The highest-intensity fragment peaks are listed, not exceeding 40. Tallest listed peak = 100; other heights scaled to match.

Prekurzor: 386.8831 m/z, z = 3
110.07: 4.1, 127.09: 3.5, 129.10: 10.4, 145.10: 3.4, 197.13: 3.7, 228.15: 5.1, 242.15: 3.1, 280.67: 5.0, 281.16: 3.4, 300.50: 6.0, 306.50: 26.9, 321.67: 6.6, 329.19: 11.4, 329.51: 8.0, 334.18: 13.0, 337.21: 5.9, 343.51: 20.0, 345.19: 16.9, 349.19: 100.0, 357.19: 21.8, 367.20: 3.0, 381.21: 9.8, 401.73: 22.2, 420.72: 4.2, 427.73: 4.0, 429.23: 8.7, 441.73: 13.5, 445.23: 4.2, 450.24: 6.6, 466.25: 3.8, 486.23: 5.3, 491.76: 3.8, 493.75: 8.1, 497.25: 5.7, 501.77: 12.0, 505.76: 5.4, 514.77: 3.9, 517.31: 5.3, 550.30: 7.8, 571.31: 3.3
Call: RAEERTRQL
Chance of being right: 0.99
Calculated mass: 1157.6265 Da | Error: +0.8 ppm | Cleavages seen: 6 of 8 | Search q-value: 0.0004 | From protein: Syntaxin-binding protein 2 (STXBP2, Q15833) | Residues: 161-169 | Protein's organism: Homo sapiens | Precursor neutral mass: 1157.627 Da | Stretches of unproven order: T6-R7, Q8-L9
Fragment matches: 517.31 y_4, 337.21 y_5^2+ +R, 401.73 y_6^2+ +E, 466.25 y_7^2+ +E, 501.77 y_8^2+ +A, 228.15 b_2 +RA, 357.19 b_3 +E, 486.23 b_4 +E, 321.67 b_5^2+ +R, 450.24 b_7^2+ +TR, 242.15 y_2-H2O, 441.73 b_7-NH3^2+, 505.76 b_8-NH3^2+, 329.19 a_3, 381.21 p-NH3^3+

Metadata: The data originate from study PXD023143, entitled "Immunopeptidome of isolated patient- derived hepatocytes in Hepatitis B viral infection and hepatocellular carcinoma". organism=Homo sapiens. Recorded for this sample: extract: HLA-I bound peptides (immunoprecipitation). Enzyme field: none; sample not digested. Note that the data were acquired on Orbitrap Fusion Lumos with HCD fragmentation.